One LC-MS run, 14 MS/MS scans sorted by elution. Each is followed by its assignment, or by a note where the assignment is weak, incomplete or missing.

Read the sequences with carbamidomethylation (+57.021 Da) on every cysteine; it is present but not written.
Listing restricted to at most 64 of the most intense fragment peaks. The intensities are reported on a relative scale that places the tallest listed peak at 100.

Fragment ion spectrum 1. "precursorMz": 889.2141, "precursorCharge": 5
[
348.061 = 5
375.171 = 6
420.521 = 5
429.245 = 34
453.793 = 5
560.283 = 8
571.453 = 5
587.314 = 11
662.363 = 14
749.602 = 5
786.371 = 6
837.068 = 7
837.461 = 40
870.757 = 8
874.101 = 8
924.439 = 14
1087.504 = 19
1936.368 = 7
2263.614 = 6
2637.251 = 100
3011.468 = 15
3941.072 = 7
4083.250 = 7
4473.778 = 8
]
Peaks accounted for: none
Rank 1: no confident match

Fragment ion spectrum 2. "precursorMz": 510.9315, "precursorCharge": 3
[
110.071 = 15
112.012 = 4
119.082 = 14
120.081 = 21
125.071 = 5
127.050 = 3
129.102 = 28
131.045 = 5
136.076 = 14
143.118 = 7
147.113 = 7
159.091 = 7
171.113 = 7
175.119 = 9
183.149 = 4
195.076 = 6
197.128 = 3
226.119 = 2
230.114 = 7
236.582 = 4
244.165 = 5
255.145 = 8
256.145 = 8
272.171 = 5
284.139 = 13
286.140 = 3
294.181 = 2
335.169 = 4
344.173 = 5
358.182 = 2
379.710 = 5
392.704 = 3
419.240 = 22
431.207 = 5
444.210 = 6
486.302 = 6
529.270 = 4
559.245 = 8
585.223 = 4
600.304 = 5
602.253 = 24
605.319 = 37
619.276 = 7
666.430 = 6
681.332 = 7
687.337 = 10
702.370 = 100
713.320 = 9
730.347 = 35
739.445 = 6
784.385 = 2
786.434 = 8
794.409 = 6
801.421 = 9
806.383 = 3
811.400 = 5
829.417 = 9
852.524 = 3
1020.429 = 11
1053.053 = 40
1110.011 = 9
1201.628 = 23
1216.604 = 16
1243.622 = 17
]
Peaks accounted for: 120.081 is immonium F, 131.045 is b1, 159.091 is immonium W, 175.119 is y1, 197.128 is int. VP, 255.145 is y2-17, 256.145 is int. PW-28, 272.171 is y2, 284.139 is int. PW, 358.182 is b3, 419.240 is y3, 431.207 is int. PWF, 529.270 is int. REDK, 585.223 is b5-17, 602.253 is b5, 605.319 is y4, 702.370 is y5, 713.320 is b6-17, 730.347 is b6, 801.421 is a7, 811.400 is b7-18, 829.417 is b7
Rank 1: (+43.01)-SAREDKVPWFPR
Estimated probability: 85%
Monoisotopic mass: 1529.7739 Da
Error: -0.8 ppm
Species: Rattus norvegicus
Residues the ladder does not order: A2-R3, E4-D5

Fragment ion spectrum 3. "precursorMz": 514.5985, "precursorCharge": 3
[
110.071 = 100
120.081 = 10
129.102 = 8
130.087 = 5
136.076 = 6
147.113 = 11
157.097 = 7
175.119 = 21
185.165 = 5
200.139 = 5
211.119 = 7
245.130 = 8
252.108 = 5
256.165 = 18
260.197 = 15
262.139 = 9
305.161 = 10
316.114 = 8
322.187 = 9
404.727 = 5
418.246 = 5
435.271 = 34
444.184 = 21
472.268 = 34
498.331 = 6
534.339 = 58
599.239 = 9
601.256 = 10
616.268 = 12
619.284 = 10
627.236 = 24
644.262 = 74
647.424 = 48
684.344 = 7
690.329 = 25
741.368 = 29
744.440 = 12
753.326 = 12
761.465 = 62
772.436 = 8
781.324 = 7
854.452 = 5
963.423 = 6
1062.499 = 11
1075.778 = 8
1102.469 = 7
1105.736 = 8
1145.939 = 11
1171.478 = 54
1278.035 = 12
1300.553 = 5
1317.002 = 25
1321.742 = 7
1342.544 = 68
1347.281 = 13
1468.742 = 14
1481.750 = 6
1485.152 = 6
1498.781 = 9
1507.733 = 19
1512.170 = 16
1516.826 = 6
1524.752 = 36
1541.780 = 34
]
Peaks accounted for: 110.071 is immonium H, 120.081 is immonium F, 175.119 is y1, 252.108 is int. HN, 305.161 is y2-17, 316.114 is int. EDA, 322.187 is y2, 418.246 is y3-17, 435.271 is y3, 444.184 is b3, 534.339 is y4, 616.268 is a5, 627.236 is b5-17, 644.262 is b5, 647.424 is y5, 684.344 is b11^2, 744.440 is y6-17, 753.326 is a6, 761.465 is y6, 781.324 is b6, 1541.780 is precursor
Rank 1: (+43.01)-REDAEHNLVLFR
Estimated probability: 75%

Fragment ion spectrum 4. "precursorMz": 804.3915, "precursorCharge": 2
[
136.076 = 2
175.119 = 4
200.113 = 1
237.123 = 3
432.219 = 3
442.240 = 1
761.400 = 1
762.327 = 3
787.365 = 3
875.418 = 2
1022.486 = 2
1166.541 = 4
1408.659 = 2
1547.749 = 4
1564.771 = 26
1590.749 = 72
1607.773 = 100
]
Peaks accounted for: 175.119 is y1, 200.113 is b1, 432.219 is y4, 442.240 is b3, 762.327 is y8, 875.418 is y9, 1022.486 is y10, 1166.541 is y12, 1408.659 is y14, 1607.773 is precursor
Rank 1: (+43.01)-RLEGSFLGGSEAGER
Estimated probability: 40%

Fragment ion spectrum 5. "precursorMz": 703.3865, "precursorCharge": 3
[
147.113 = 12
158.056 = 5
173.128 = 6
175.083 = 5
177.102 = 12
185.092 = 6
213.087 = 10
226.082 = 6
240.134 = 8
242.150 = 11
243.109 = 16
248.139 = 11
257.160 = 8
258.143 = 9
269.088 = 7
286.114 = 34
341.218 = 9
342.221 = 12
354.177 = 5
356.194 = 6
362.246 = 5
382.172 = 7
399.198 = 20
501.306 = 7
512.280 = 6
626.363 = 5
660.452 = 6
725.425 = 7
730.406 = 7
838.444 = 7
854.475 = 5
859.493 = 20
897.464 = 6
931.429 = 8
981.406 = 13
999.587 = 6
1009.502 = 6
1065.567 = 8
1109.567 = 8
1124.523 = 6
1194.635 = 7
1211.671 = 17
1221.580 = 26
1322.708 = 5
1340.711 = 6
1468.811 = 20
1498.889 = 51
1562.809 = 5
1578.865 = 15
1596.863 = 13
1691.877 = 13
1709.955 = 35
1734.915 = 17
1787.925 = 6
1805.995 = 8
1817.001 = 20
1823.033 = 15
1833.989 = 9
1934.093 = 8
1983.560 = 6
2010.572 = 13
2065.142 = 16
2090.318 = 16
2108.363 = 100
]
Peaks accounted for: 147.113 is y1, 158.056 is b1, 257.160 is y2-18, 258.143 is y2-17, 269.088 is b2-17, 286.114 is b2, 382.172 is b3-17, 399.198 is b3, 512.280 is b4, 730.406 is y6, 897.464 is b7, 999.587 is y8, 1109.567 is b9, 1194.635 is y10-17, 1211.671 is y10, 1322.708 is y11-18, 1340.711 is y11, 1468.811 is y12, 1578.865 is y13-18, 1596.863 is y13, 1709.955 is y14, 1734.915 is b14, 1805.995 is y15-17, 1823.033 is y15, 1833.989 is b15, 1934.093 is y16-17
Rank 1: (+43.01)-NQLLQKEPDLRLENVQK
Estimated probability: 85%
Monoisotopic mass: 2107.1386 Da
Error: -0.4 ppm
Species: Rattus norvegicus
Residues the ladder does not order: P8-D9, L10-R11, L12-N14

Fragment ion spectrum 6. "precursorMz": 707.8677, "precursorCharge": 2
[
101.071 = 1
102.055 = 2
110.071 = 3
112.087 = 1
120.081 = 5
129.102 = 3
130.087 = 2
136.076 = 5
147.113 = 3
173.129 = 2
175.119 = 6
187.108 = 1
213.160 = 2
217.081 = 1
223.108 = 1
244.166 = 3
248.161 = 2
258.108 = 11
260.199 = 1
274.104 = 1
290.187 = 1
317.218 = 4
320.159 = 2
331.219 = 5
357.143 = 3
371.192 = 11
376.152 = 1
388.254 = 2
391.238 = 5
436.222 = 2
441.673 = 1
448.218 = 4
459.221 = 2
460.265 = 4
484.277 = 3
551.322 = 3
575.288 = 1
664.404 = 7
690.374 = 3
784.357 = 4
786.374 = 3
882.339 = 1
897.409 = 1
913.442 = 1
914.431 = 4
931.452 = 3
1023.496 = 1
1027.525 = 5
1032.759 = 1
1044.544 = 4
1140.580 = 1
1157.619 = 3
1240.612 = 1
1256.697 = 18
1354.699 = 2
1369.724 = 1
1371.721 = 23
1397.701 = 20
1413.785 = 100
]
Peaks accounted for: 101.071 is immonium Q, 102.055 is immonium E, 112.087 is immonium R-17, 175.119 is y1, 258.108 is b2, 331.219 is y2, 371.192 is b3, 460.265 is y3, 484.277 is b4, 575.288 is y4, 786.374 is y6-17, 913.442 is y7-18, 914.431 is y7-17, 931.452 is y7, 1027.525 is y8-17, 1044.544 is y8, 1157.619 is y9, 1240.612 is b10, 1256.697 is y10
Rank 1: (+43.01)-DVLLQVEDERR
Estimated probability: 85%
Monoisotopic mass: 1413.7212 Da
Error: -0.3 ppm
Species: Rattus norvegicus
Residues the ladder does not order: Q5-E7

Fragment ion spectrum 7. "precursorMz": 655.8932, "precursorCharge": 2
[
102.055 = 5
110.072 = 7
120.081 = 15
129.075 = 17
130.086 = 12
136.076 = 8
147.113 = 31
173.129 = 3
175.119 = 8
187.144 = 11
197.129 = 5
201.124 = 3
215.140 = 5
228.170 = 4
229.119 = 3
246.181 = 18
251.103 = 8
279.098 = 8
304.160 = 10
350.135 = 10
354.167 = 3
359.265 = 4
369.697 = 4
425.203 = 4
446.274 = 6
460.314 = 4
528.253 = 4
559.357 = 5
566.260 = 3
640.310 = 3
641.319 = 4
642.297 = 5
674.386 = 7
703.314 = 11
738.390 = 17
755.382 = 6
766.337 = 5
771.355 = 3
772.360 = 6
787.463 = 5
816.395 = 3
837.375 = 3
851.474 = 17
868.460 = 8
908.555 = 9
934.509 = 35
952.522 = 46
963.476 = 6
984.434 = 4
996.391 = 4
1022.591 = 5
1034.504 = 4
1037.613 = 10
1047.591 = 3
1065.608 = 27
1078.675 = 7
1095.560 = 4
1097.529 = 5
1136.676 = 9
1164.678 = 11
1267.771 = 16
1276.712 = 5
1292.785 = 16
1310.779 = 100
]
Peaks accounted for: 102.055 is immonium E, 130.086 is y1-17, 147.113 is y1, 228.170 is y2-18, 246.181 is y2, 359.265 is y3, 369.697 is b6^2, 460.314 is y4, 528.253 is b4, 738.390 is b6, 851.474 is b7, 934.509 is b8-18, 952.522 is b8, 1037.613 is a9, 1047.591 is b9-18, 1065.608 is b9, 1136.676 is a10, 1164.678 is b10, 1310.779 is precursor
Rank 1: (+43.01)-AQREPLLTLVK
Estimated probability: 75%

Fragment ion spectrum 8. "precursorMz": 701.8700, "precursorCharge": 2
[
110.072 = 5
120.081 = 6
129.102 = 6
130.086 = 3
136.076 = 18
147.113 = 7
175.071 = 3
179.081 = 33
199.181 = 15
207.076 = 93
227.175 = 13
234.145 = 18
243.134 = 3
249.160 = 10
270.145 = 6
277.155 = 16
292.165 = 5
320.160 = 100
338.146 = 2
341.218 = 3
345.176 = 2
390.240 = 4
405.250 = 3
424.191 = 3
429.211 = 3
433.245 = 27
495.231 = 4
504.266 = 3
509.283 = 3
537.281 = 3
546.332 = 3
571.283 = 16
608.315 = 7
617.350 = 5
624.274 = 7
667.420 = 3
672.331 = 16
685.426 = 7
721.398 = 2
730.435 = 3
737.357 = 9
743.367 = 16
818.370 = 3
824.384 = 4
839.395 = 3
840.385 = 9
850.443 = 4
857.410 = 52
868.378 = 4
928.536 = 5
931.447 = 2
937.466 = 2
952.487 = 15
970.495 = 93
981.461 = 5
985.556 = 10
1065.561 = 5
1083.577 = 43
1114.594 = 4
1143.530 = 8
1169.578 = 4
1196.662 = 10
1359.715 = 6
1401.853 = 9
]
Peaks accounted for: 110.072 is immonium H, 129.102 is y1-18, 130.086 is y1-17, 136.076 is immonium Y, 147.113 is y1, 179.081 is a1, 199.181 is int. LI-28, 207.076 is b1, 227.175 is int. LI, 234.145 is y2, 292.165 is a2, 320.160 is b2, 338.146 is int. HAE, 341.218 is int. ILN, 345.176 is y3-18, 405.250 is a3, 424.191 is int. NATH, 429.211 is y8^2, 433.245 is b3, 546.332 is b4, 571.283 is y5, 672.331 is y6, 743.367 is y7, 839.395 is y8-18, 840.385 is y8-17, 857.410 is y8, 952.487 is b8-17, 970.495 is y9, 1065.561 is y10-18, 1083.577 is y10, 1196.662 is y11
Rank 1: (+43.01)-YLILNATHAESK
Estimated probability: 85%
Monoisotopic mass: 1401.7252 Da
Error: +0.2 ppm
Species: Rattus norvegicus
Residues the ladder does not order: H8-E10

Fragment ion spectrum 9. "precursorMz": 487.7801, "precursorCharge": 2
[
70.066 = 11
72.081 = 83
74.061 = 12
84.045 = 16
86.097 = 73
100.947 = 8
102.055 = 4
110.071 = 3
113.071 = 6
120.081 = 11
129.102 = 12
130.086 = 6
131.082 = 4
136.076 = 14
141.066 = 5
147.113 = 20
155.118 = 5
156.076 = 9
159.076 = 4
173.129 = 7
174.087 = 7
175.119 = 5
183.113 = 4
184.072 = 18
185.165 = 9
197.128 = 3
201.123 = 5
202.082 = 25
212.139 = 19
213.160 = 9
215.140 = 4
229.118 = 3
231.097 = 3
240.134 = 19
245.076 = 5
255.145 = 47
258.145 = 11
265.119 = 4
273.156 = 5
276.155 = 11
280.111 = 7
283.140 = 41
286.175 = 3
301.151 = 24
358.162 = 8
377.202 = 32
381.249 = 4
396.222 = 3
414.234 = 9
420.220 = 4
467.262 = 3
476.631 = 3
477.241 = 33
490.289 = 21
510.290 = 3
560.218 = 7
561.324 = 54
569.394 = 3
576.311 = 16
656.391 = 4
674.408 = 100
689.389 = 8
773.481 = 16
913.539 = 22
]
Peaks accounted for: 72.081 is immonium V, 74.061 is immonium T, 84.045 is immonium E-18, 86.097 is immonium L/I, 102.055 is immonium E, 129.102 is y1-18, 130.086 is y1-17, 147.113 is y1, 173.129 is int. TV-28, 174.087 is a2, 183.113 is int. TV-18, 184.072 is b2-18, 185.165 is int. VL-28, 197.128 is int. LT-18, 201.123 is int. TV, 202.082 is b2, 213.160 is int. VL, 215.140 is int. LT, 231.097 is int. TE, 258.145 is y2-18, 273.156 is a3, 276.155 is y2, 283.140 is b3-18, 286.175 is int. ALT, 301.151 is b3, 377.202 is y3, 396.222 is b4-18, 414.234 is b4, 467.262 is b5-18, 490.289 is y4, 561.324 is y5, 656.391 is y6-18, 674.408 is y6, 773.481 is y7
Rank 1: (+43.01)-GTVLALTEK
Estimated probability: 75%

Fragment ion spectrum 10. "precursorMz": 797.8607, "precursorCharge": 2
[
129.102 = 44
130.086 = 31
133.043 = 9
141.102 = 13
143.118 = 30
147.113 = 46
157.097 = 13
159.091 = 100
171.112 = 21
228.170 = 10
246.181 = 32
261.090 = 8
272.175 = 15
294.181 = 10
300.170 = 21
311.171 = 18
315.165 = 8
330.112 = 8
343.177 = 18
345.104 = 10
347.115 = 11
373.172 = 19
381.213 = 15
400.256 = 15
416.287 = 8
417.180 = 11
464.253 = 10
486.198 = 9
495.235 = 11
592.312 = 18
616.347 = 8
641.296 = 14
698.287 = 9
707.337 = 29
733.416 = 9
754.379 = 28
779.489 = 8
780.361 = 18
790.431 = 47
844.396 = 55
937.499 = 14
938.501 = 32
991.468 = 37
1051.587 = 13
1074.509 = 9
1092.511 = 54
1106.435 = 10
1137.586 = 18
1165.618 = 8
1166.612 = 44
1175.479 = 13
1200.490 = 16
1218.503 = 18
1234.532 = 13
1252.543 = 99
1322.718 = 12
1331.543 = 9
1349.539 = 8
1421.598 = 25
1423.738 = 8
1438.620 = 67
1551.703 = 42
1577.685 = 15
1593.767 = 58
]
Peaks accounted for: 129.102 is a1, 130.086 is y1-17, 133.043 is immonium C(cam), 147.113 is y1, 157.097 is b1, 159.091 is immonium W, 228.170 is y2-18, 246.181 is y2, 343.177 is b2, 347.115 is int. WC, 464.253 is y4, 592.312 is y5, 707.337 is y6, 844.396 is y7, 991.468 is y8, 1074.509 is y9-18, 1092.511 is y9, 1200.490 is b9-18, 1218.503 is b9, 1234.532 is y10-18, 1252.543 is y10, 1331.543 is b10-18, 1349.539 is b10, 1421.598 is y11-17, 1438.620 is y11
Rank 1: (+43.01)-LWCTFHDQSMVK
Estimated probability: 90%
Monoisotopic mass: 1593.7068 Da
Error: +0.0 ppm
Residues the ladder does not order: none

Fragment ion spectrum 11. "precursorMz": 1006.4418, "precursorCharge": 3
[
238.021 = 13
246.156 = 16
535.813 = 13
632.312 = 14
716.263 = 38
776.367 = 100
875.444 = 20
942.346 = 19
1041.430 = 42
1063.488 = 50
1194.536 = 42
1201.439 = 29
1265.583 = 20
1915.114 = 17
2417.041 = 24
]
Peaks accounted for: 246.156 is y2, 632.312 is y6, 716.263 is b6, 776.367 is y8, 875.444 is y9, 942.346 is b8, 1041.430 is b9, 1063.488 is y11, 1194.536 is y12, 1265.583 is y13
Rank 1: (+43.01)-FSHDADPEVSYNSIFAMGMVGSGTNNAR
Estimated probability: 35%

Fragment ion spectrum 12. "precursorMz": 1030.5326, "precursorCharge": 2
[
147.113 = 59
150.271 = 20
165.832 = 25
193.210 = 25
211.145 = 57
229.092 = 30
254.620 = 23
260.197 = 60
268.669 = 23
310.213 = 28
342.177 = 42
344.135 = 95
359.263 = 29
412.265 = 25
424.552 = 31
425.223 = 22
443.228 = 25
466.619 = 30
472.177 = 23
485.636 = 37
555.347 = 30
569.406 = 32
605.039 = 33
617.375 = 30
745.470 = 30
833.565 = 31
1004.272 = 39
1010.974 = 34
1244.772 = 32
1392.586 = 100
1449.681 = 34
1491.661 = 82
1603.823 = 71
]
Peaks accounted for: 147.113 is y1, 229.092 is b2, 260.197 is y2, 310.213 is int. VPI, 342.177 is b3, 359.263 is y3, 443.228 is b4, 569.406 is y5, 1392.586 is b11, 1491.661 is b12
Rank 1: (+43.01)-ANITFEHMFEEVPIVIK
Estimated probability: 85%
Monoisotopic mass: 2059.0448 Da
Error: +2.8 ppm
Species: Rattus norvegicus
Residues the ladder does not order: A1-N2, F5-E11, P13-I14

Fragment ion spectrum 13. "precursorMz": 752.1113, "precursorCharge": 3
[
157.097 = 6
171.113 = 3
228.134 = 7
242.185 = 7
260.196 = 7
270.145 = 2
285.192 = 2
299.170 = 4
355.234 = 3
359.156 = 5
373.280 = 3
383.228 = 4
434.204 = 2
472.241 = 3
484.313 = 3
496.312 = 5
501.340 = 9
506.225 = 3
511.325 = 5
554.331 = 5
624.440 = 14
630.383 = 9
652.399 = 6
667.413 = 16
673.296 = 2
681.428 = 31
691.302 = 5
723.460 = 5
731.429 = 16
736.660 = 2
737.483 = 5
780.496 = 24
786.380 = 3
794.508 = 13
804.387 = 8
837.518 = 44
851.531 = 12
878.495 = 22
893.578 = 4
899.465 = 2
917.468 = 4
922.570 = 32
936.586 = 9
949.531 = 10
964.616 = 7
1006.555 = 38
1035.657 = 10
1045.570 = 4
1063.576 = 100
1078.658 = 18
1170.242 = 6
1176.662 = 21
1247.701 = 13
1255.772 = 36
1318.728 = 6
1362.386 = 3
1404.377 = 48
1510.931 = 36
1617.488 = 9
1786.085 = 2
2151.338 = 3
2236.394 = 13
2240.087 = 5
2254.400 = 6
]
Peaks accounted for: 157.097 is b1, 171.113 is int. IG, 228.134 is int. GVA, 242.185 is y2-18, 260.196 is y2, 270.145 is int. PTA, 285.192 is b2, 299.170 is int. GVAA, 355.234 is int. QIL, 359.156 is int. TEQ, 373.280 is y3, 383.228 is int. PTAL, 472.241 is int. TEQI, 484.313 is y4-17, 496.312 is int. PTALI, 501.340 is y4, 506.225 is int. FTEQ, 554.331 is b5, 630.383 is y5, 667.413 is b6, 731.429 is y6, 780.496 is b7, 837.518 is b8, 878.495 is y7, 936.586 is b9, 949.531 is y8, 1006.555 is y9, 1045.570 is y10-18, 1063.576 is y10, 1078.658 is b11, 1176.662 is y11, 1247.701 is y12, 1318.728 is y13
Rank 1: (+43.01)-IKPTALIGVAAIGGAFTEQILK
Estimated probability: 90%
Monoisotopic mass: 2253.3097 Da
Error: +1.1 ppm
Species: Rattus norvegicus
Residues the ladder does not order: P3-A5, L21-K22

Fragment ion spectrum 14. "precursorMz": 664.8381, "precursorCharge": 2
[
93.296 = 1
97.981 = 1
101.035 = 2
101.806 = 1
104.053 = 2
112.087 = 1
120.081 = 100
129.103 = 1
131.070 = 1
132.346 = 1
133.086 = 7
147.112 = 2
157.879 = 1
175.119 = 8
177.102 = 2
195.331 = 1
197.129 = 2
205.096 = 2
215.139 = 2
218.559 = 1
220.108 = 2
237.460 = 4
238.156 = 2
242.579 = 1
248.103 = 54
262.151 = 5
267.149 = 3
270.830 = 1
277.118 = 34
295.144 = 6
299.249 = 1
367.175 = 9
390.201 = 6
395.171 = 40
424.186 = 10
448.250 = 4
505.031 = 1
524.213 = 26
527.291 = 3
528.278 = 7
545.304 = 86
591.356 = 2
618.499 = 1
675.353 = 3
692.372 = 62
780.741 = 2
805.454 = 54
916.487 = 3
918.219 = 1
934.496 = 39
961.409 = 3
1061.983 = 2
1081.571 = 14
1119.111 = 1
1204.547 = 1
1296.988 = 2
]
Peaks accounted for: 101.035 is b1, 112.087 is immonium R-17, 120.081 is immonium F, 175.119 is y1, 220.108 is a2, 248.103 is b2, 262.151 is y2, 267.149 is int. FF-28, 277.118 is int. FE, 295.144 is int. FF, 367.175 is a3, 390.201 is int. FEL, 395.171 is b3, 424.186 is int. FFE, 448.250 is y4, 524.213 is b4, 527.291 is y5-18, 528.278 is y5-17, 545.304 is y5, 692.372 is y6, 805.454 is y7, 916.487 is y8-18, 934.496 is y8, 1081.571 is y9
Rank 1: (+43.01)-GFFELFPSVSR
Estimated probability: 90%
Monoisotopic mass: 1327.6561 Da
Error: +4.2 ppm
Species: Rattus norvegicus
Residues the ladder does not order: S8-V9

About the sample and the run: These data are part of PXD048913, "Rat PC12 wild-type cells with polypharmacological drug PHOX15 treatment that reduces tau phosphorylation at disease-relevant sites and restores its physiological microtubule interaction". The biological material was derived from Rattus norvegicus. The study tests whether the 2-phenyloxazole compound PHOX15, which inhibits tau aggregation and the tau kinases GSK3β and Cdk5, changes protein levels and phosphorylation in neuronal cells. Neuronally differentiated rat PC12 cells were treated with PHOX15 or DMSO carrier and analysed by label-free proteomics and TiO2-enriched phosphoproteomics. Proteins were digested with trypsin. Acquisition was done on Q Exactive.